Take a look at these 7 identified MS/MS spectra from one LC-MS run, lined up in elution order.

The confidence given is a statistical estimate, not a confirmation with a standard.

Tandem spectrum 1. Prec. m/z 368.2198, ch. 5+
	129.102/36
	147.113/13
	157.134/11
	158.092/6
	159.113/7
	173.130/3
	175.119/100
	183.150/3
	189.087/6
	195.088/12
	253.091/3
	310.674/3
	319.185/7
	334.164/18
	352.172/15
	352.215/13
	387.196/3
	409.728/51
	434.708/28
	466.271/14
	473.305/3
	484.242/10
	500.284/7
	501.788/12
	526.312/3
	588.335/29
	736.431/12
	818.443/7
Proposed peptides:
  VKPNTPVVAIDTNGKKR (90%)
Intensity explained: 52%
Cleavages seen: 7 of 16
Measured neutral mass: 1836.063 Da
Order taken from the database: V1-P6, T12-K16
Assignments:
* 158.092 = y1-NH3
* 175.119 = y1
* 310.674 = b6-NH3++
* 319.185 = b6++
* 352.215 = y6++
* 409.728 = y7++
* 466.271 = y8++
* 501.788 = y9++
* 736.431 = b7
* 818.443 = y7

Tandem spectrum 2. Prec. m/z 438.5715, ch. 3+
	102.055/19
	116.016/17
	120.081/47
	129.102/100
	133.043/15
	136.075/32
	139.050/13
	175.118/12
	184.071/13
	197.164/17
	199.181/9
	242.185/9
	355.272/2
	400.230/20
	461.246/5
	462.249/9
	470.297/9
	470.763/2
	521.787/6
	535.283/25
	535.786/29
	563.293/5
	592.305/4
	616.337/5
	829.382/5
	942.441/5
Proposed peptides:
  KIAQYFYPQR (90%)
Intensity explained: 29%
Cleavages seen: 4 of 9
Measured neutral mass: 1312.693 Da
Order taken from the database: K1-I2, A3-F6, P8-Q9
Assignments:
* 120.081 = immonium F
* 136.075 = immonium Y
* 175.118 = y1
* 242.185 = b2
* 400.230 = y3
* 563.293 = y4

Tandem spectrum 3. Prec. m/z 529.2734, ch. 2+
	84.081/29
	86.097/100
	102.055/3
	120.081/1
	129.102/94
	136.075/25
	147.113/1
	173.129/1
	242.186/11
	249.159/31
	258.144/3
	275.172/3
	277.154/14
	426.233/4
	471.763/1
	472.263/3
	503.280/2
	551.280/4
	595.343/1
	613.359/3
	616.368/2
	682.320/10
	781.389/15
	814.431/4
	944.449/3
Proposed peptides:
  IYVMFEQK (99%)
Intensity explained: 91%
Cleavages seen: 6 of 7
Measured neutral mass: 1056.532 Da
Order taken from the database: F5-E6
Assignments:
* 84.081 = immonium K-NH3
* 86.097 = immonium L/I
* 102.055 = immonium E
* 120.081 = immonium F
* 129.102 = y1-H2O
* 136.075 = immonium Y
* 147.113 = y1
* 249.159 = a2
* 258.144 = y2-NH3
* 275.172 = y2
* 277.154 = b2
* 551.280 = y4
* 682.320 = y5
* 781.389 = y6
* 944.449 = y7

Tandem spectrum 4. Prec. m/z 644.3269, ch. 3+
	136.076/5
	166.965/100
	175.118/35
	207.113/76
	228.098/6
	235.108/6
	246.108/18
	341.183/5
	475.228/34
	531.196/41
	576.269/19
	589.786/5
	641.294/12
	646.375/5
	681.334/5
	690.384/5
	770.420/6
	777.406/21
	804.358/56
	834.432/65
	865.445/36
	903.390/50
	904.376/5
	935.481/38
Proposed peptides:
  SFGNKFIAMTGSGNSTLAK (90%)
Intensity explained: 44%
Cleavages seen: 7 of 18
Measured neutral mass: 1929.959 Da
Order taken from the database: S1-F2, G3-F6, I7-A8, G13-K19
Assignments:
* 207.113 = a2
* 228.098 = internal-TGS-H2O
* 235.108 = b2
* 246.108 = internal-TGS
* 641.294 = b13-NH3++
* 681.334 = b6
* 690.384 = y7
* 777.406 = y8
* 834.432 = y9
* 865.445 = b8
* 935.481 = y10

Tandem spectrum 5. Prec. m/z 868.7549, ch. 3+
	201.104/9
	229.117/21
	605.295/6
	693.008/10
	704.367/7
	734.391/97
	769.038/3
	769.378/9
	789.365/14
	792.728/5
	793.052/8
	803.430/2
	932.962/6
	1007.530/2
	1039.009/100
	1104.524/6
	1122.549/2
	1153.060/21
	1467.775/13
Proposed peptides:
  LDAPMPDC(+57.02)AGVGAVKDGFVVTSGQGR (90%)
Intensity explained: 52%
Cleavages seen: 10 of 25
Measured neutral mass: 2603.243 Da
Order taken from the database: L1-D2, P6-D7, C8-K15, G17-F18, T21-R26
Assignments:
* 229.117 = b2
* 605.295 = y6
* 704.367 = y7
* 769.038 = y23+++
* 803.430 = y8
* 932.962 = y19++
* 1007.530 = y10
* 1039.009 = y21++
* 1104.524 = y22++
* 1122.549 = y11
* 1153.060 = y23++

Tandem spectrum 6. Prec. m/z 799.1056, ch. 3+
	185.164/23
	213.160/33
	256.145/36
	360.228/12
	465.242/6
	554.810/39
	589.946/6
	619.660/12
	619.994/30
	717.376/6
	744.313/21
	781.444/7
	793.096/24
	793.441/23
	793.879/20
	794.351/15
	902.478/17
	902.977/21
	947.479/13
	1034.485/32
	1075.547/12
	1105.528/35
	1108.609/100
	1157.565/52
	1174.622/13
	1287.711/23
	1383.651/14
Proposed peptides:
  RGDYLGATIQVIPHITDEIKR (90%)
Intensity explained: 49%
Cleavages seen: 5 of 20
Measured neutral mass: 2394.295 Da
Order taken from the database: R1-T8, P13-R21
Assignments:
* 185.164 = internal-VI-CO
* 213.160 = internal-VI
* 465.242 = b9-H2O++
* 554.810 = y9++
* 781.444 = y13++
* 793.096 = p-H2O+++
* 793.441 = p-NH3+++
* 947.479 = b9
* 1075.547 = b10
* 1108.609 = y9
* 1174.622 = b11
* 1287.711 = b12

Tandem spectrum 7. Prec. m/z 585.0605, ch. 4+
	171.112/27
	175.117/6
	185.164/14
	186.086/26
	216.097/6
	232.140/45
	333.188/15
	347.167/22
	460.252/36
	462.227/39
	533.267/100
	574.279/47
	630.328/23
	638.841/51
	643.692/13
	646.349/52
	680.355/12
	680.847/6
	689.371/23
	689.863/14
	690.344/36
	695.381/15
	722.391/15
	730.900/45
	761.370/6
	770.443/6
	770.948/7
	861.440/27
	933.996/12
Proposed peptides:
  VLKDPEHLMLNSVSQLAEGTR (90%)
Intensity explained: 39%
Cleavages seen: 7 of 20
Measured neutral mass: 2336.213 Da
Order taken from the database: V1-S12, S14-Q15, G19-T20
Assignments:
* 175.117 = y1
* 185.164 = a2
* 333.188 = y3
* 462.227 = y4
* 533.267 = y5
* 646.349 = y6
* 680.355 = b12-H2O++
* 680.847 = b12-NH3++
* 689.371 = b12++
* 861.440 = y8

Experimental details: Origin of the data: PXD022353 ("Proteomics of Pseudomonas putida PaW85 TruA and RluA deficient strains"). The sample comes from Pseudomonas putida KT2440. The sample: strain: PaW85 (KT2440 isogenic); material: whole cells; genotype: truA deletion; medium: M9 glucose + casamino acids; time: mid-log phase. Proteolysis: trypsin. Measured on LTQ Orbitrap XL.